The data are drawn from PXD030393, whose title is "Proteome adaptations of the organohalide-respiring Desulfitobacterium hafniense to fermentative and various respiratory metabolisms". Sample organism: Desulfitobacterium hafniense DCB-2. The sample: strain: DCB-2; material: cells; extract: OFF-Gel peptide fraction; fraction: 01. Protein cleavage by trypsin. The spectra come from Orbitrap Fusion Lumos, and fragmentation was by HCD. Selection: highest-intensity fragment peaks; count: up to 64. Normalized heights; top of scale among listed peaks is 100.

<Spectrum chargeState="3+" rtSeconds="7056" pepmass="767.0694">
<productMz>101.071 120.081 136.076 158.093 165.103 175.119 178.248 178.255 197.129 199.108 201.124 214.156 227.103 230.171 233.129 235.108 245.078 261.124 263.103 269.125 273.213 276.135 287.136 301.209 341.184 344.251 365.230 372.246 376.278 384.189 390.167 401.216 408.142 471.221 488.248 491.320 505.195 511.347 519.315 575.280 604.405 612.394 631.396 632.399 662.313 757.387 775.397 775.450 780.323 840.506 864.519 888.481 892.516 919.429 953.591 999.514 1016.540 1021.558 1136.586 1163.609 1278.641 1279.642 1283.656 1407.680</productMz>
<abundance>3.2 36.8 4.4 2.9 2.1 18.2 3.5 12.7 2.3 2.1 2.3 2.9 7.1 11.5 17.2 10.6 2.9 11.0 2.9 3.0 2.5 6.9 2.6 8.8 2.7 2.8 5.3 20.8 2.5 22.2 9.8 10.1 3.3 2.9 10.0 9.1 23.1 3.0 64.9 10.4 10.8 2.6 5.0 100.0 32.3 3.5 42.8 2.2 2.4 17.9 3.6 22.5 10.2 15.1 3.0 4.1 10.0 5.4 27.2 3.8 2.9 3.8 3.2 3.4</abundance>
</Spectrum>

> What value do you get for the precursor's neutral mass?
Applying (m/z − 1.00728) × 3 yields 2298.186 Da.

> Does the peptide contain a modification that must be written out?
Yes, this peptide has a TMT 6/10/11-plex tag on the N-terminus.

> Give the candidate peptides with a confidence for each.
(tmt)-AAFLPYEDFQILSSSPER, 99%

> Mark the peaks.
632.399  b4
519.315  b3
775.397  y7
120.081  imm F
662.313  y6
1136.586  b8
505.195  internal-PYED
888.481  y8
384.189  y3-NH3
372.246  b2
175.119  y1
233.129  internal-PY-CO
230.171  whole tag
261.124  internal-PY
604.405  a4
235.108  internal-DF-CO
575.280  y5
892.516  b6
401.216  y3
488.248  y4
1016.540  y9
390.167  internal-PYE
491.320  a3
301.209  b1
227.103  internal-PE
276.135  internal-FQ
1021.558  b7
136.076  imm Y
999.514  y9-NH3
1279.642  y11 M+1
1163.609  y10
864.519  a6
757.387  y7-H2O
1407.680  y12
408.142  internal-YED
101.071  imm Q
1283.656  b9
471.221  y4-NH3
263.103  internal-DF
1278.641  y11
158.093  y1-NH3
245.078  internal-ED
344.251  a2
287.136  y2-NH3
273.213  a1
780.323  internal-PYEDFQ
201.124  internal-LS
199.108  internal-PE-CO

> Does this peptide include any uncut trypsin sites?
No.

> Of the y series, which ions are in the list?
y1, y3, y4, y5, y6, y7, y8, y9, y10, y11 and y12.